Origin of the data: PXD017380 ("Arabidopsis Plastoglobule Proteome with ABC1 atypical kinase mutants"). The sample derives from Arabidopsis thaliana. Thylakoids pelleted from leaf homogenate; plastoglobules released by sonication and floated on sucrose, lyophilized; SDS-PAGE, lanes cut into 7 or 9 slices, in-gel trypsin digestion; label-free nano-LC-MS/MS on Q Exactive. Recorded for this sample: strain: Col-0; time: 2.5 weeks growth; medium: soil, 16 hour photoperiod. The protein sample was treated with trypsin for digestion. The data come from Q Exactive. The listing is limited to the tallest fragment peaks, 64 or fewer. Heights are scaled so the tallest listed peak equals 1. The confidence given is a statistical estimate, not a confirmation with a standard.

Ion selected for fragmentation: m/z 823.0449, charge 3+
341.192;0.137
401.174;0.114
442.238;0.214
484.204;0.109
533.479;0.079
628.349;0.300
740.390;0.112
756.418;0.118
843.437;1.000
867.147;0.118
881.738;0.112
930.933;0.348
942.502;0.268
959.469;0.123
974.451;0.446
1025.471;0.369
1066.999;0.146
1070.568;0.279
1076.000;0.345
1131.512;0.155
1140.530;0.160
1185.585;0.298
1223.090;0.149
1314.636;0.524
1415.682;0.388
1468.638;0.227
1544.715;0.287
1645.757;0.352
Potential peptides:
* TSETTSSQTETEDQVSQSVTGHK (99%)
Formula: C97H159N29O46; Monoisotopic mass: 2466.0994 Da; Precursor error: +5.5 ppm; Share of listed intensity explained: 72%; Backbone bonds with an ion: 13 of 22; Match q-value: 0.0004; Neutral mass: 2466.113 Da
Peak assignments: y3 at 341.19; y4 at 442.24; y6 at 628.35; y8 at 843.44; y9 at 942.50; y10 at 1070.57; y11 at 1185.59; y12 at 1314.64; y13 at 1415.68; y14 at 1544.72; y15 at 1645.76; y17^2 at 930.93; y18^2 at 974.45; y20-NH3^2 at 1067.00; y21-NH3^2 at 1131.51; b4-H2O at 401.17